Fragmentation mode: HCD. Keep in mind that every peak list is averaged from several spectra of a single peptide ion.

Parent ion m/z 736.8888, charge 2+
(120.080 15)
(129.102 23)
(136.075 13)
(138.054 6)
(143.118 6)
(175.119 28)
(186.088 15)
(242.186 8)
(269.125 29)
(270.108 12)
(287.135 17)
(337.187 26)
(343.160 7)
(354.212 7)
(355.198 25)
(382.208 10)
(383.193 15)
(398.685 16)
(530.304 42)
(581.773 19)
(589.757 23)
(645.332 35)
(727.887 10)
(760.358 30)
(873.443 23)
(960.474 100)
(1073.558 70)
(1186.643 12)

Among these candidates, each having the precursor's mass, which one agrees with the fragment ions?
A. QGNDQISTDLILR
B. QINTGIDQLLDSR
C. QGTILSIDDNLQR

C

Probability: 99%
Fragment annotation:
- y1, 175.119
- y4, 530.304
- y5, 645.332
- y6, 760.358
- y7, 873.443
- y8, 960.474
- y9, 1073.558
- y10, 1186.643
- b2, 186.088
- b3, 287.135
- b3-18, 269.125
- b3-17, 270.108
- b4-18, 382.208
- b4-17, 383.193
- precursor-18^2, 727.887
- internal-DNL, 343.160